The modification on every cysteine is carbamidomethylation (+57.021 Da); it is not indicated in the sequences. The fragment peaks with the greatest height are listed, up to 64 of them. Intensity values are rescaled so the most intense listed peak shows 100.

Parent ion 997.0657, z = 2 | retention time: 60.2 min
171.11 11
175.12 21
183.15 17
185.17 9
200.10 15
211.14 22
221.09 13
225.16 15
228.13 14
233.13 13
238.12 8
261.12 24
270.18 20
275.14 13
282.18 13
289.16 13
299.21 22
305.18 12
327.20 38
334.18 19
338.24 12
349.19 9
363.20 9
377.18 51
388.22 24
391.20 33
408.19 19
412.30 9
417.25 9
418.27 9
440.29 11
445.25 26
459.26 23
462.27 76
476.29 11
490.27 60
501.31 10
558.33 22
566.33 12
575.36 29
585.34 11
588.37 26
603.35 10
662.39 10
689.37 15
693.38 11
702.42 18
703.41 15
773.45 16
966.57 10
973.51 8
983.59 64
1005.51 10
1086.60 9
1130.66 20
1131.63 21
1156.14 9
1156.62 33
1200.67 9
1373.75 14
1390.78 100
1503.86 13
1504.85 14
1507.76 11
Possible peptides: {"YGIGVIPYFPLANGLLTGK": "99%"}
Molecular formula: C97H149N21O24
Theoretical neutral mass: 1992.1084 Da
Cleavages seen: 12 of 18
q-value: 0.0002
Source protein: Oxidoreductase (FRAAL0954, Q0RS45)
Species: Frankia alni
Identified fragments:
171.11 11 n/a
175.12 21 n/a
183.15 17 n/a
185.17 9 n/a
200.10 15 n/a
211.14 22 n/a
221.09 13 b2
225.16 15 n/a
228.13 14 internal GIG
233.13 13 n/a
238.12 8 n/a
261.12 24 n/a
270.18 20 internal IGV
275.14 13 n/a
282.18 13 internal PLA
289.16 13 n/a
299.21 22 n/a
305.18 12 y3
327.20 38 internal GIGV
334.18 19 b3
338.24 12 n/a
349.19 9 n/a
363.20 9 a4
377.18 51 n/a
388.22 24 n/a
391.20 33 b4
408.19 19 internal PYF
412.30 9 n/a
417.25 9 n/a
418.27 9 y4
440.29 11 n/a
445.25 26 n/a
459.26 23 n/a
462.27 76 a5
476.29 11 n/a
490.27 60 b5
501.31 10 n/a
558.33 22 n/a
566.33 12 internal PLANGL
575.36 29 a6
585.34 11 b6-H2O
588.37 26 y6
603.35 10 b6
662.39 10 n/a
689.37 15 internal PYFPLA
693.38 11 n/a
702.42 18 y7
703.41 15 n/a
773.45 16 y8
966.57 10 y10-NH3
973.51 8 n/a
983.59 64 y10
1005.51 10 n/a
1086.60 9 n/a
1130.66 20 y11
1131.63 21 n/a
1156.14 9 n/a
1156.62 33 n/a
1200.67 9 n/a
1373.75 14 y13-NH3
1390.78 100 y13
1503.86 13 y14
1504.85 14 n/a
1507.76 11 n/a

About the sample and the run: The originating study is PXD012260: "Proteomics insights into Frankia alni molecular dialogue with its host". This sample is of Frankia alni ACN14a origin. The digest was prepared with trypsin. The experiment used Q Exactive as its mass spectrometer.